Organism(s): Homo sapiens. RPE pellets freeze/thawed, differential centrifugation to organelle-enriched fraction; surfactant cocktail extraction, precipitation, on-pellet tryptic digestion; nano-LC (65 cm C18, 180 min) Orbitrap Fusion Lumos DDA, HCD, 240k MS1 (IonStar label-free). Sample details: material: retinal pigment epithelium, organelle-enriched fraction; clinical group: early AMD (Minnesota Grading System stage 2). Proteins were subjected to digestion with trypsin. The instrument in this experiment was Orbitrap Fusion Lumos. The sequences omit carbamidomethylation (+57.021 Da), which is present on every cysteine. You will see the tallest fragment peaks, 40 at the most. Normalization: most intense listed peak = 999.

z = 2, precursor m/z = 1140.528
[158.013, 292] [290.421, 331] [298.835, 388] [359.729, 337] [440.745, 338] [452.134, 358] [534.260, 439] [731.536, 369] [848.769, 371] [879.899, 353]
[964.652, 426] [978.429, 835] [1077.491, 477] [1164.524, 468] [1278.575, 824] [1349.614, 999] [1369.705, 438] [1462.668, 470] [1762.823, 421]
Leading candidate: VMSSIGNELANSVWEESSQGR
Confidence: high, 90%
Chemical formula: C94H150N28O36S
Intensity explained: 55%
Protein: Arf-GAP with GTPase, ANK repeat and PH domain-containing protein 1 (AGAP1, Q9UPQ3)
Species: Homo sapiens
Stretches of unproven order: V1-I5, G6-E8, W14-E16, S17-R21
Annotation:
y5: 534.260
y8: 978.429
y9: 1077.491
y10: 1164.524
y11: 1278.575
y12: 1349.614
y13: 1462.668
y16: 1762.823